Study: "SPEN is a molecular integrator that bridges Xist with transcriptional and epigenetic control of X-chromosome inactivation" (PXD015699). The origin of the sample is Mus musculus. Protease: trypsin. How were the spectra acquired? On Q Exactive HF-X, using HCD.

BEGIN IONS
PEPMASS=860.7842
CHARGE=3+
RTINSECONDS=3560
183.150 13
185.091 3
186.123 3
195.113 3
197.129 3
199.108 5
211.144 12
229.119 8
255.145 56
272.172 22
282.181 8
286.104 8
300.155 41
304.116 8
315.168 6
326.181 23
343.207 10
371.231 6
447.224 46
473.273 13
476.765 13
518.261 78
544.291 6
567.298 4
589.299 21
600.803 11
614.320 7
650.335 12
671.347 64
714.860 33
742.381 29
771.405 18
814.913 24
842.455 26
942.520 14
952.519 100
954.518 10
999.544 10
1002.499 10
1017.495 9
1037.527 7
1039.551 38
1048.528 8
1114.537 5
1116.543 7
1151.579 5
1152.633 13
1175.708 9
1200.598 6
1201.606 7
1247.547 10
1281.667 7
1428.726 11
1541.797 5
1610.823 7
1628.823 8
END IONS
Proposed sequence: KADGPRPSLDYVELSPLAPSSPQR
P(correct): 90%
PTMs: none | Molecular formula: C113H182N32O37 | Bond coverage: 9 of 23 | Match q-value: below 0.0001 | Organism: Mus musculus | Precursor neutral mass: 2579.331 Da | Residues the ladder does not order: K1-D3, G4-D10, P16-L17, P19-R24
Marked peaks:
* 183.150 = int(PL-28)
* 185.091 = int(PS)
* 211.144 = int(PL)
* 229.119 = int(LD)
* 282.181 = int(PLA)
* 315.168 = b3
* 476.765 = y9^2
* 600.803 = b11^2
* 650.335 = b12^2
* 671.347 = y6
* 714.860 = b13^2
* 742.381 = y7
* 771.405 = b14^2
* 814.913 = b15^2
* 952.519 = y9
* 1037.527 = b10
* 1039.551 = y10
* 1152.633 = y11
* 1200.598 = b11
* 1201.606 = b11 M+1
* 1281.667 = y12
* 1428.726 = b13
* 1541.797 = b14
* 1610.823 = b15-18
* 1628.823 = b15